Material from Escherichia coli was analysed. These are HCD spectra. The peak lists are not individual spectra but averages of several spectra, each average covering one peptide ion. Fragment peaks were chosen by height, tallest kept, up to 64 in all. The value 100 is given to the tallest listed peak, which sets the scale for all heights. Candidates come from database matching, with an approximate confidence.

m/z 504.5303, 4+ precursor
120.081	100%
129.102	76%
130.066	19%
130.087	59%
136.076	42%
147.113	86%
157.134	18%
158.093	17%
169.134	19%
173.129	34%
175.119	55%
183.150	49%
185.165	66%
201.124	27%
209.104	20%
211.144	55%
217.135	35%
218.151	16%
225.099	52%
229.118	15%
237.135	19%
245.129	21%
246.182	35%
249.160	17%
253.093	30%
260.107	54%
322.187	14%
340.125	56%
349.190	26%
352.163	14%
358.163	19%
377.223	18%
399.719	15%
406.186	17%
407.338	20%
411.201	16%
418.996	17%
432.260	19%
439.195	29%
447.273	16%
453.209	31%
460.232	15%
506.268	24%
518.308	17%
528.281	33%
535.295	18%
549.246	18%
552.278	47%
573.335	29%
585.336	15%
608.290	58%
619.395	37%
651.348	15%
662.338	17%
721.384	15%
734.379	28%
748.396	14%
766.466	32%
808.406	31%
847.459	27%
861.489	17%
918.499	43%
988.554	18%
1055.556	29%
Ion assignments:
- 147.113: y(1)
- 129.102: y(1)-H2O
- 185.165: a(2)
- 130.087: y(1)-NH3
- 340.125: int. SHD
- 552.278: b(5)
- 918.499: y(8)
- 246.182: y(2)
- 528.281: y(9)²⁺
- 453.209: int. LSHD
- 439.195: int. SHDV
- 1055.556: y(9)
- 734.379: y(6)
- 847.459: y(7)
- 506.268: y(4)
- 358.163: int. VEE
- 377.223: y(3)
- 518.308: int. PLVHA
- 861.489: b(8)
- 447.273: int. PLVH
- 651.348: b(6)
- 322.187: int. HAI
- 748.396: b(7)
- 352.163: int. HDV
Best match: VLSHDVPLVHAIVEEMVK
Certainty: 99%
Alternatives: n/a
Modifications: none
Theoretical neutral mass: 2014.0921 Da
Protein match: Fructoselysine 6-phosphate deglycase (frlB, P0AC00)
Protein's organism: Escherichia coli
Order not fixed by the main ion series: V1-D5, V13-E14